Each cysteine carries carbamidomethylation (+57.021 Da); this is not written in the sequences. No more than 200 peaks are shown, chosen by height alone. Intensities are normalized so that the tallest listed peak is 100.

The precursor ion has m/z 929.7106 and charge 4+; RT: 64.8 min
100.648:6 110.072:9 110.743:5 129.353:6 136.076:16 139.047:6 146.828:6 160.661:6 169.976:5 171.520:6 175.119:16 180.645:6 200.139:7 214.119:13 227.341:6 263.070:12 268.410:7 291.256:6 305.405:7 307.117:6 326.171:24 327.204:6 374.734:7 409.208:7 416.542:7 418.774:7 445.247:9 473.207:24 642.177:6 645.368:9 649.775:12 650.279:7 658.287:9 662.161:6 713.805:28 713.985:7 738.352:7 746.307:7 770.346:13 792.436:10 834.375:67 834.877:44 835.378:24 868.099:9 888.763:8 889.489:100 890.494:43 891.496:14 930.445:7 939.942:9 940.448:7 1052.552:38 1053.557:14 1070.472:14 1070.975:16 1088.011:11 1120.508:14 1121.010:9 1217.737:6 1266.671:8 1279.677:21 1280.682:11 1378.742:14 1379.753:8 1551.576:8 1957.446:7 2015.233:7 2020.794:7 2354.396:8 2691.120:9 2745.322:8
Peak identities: 175.119 is y_1 +R; 645.368 is y_6; 792.436 is y_7 +F; 889.489 is y_8 +P; 445.247 is y_8++; 1052.552 is y_9 +Y; 1279.677 is y_11 +NL; 1378.742 is y_12 +V; 649.775 is b_11++; 713.805 is b_12++ +Q; 770.346 is b_13++ +I; 834.375 is b_14++ +Q; 1070.472 is b_18++; 713.985 is b_18+++; 888.763 is b_23+++; 738.352 is b_7-H2O; 214.119 is int. VN; 263.070 is int. DM[Oxidation]; 326.171 is int. PID; 327.204 is int. VNL; 473.207 is int. PIDM[Oxidation]; 110.072 is immonium H; 136.076 is immonium Y; 650.279 is b_11++ M+1; 834.877 is b_14++ M+1; 835.378 is b_14++ M+2; 890.494 is y_8 M+1; 891.496 is y_8 M+2; 1053.557 is y_9 M+1; 1070.975 is b_18++ M+1; 1280.682 is y_11 M+1; 1379.753 is y_12 M+1
First choice: RGQDDAIM[Oxidation]EEHQIQPIDM[Oxidation]VVVNLYPFAQTVAR, probability 90%
Modified residues: oxidation on M8 and oxidation on M18
Molecular formula: C161H255N45O52S2
Calculated mass: 3714.8134 Da
Mass error: -0.0 ppm
Explained intensity: 70%
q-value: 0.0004
Protein: Bifunctional purine biosynthesis protein PurH (purH, Q8X611)
Protein positions: 83-114
Taxon: Escherichia coli
Neutral mass: 3714.813 Da
Order taken from the database: R1-H11, P15-M18, N22-L23, A27-A31

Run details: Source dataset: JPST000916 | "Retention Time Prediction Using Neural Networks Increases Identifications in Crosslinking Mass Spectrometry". Species of origin: Escherichia coli. Conditions of this sample: strain: K-12 BW25113; material: cell lysate (soluble high molecular weight proteome); treatment: crosslinked with disuccinimidyl suberate; extract: SEC fractions pooled, SCX and hSAX fractionation; fraction: SCX 18, hSAX 10. Proteins were digested with trypsin. The peptides were measured on Q Exactive.